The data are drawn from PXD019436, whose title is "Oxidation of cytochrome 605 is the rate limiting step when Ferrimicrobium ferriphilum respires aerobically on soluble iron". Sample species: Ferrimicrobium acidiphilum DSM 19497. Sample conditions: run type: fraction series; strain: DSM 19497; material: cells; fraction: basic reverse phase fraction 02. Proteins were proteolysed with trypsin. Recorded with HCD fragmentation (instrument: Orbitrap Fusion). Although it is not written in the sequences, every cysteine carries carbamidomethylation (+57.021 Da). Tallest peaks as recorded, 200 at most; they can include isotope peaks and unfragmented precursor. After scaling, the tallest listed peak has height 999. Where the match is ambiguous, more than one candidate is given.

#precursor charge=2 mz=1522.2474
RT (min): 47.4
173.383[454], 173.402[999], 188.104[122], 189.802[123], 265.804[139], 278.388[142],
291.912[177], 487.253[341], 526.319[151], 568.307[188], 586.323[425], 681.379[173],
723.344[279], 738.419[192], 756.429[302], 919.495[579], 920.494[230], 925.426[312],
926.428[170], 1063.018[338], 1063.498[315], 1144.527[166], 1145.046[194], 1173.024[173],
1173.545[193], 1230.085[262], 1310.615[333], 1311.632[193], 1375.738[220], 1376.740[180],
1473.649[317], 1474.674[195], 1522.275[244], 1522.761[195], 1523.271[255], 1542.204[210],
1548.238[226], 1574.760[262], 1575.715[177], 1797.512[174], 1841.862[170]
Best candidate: STQAVVLGYPEGGPLTYGSAGIMAGFDATGR, 90%
Modifications: none | Molecular formula: C134H207N35O44S | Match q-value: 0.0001 | From protein: Serine proteasec (FEAC_10990, A0A0D8FY13) | Taxon: Ferrimicrobium acidiphilum | Neutral mass: 3042.480 Da | Order not shown by the fragments: S1-V5, P10-G12, G13-L15, T16-Y17, G18-I22, M23-A24, G25-R31
Matched peaks: y7+ at 723.34, y9+ at 925.43, y14+ at 1310.62, y16+ at 1574.76, y19+ at 1841.86, y22++ at 1063.02, y23++ at 1144.53, y24++ at 1173.02, b5+ at 487.25, b6+ at 586.32, b8+ at 756.43, b9+ at 919.50, b6-H2O+ at 568.31, b8-H2O+ at 738.42, b9+ isotope at 920.49, y9+ isotope at 926.43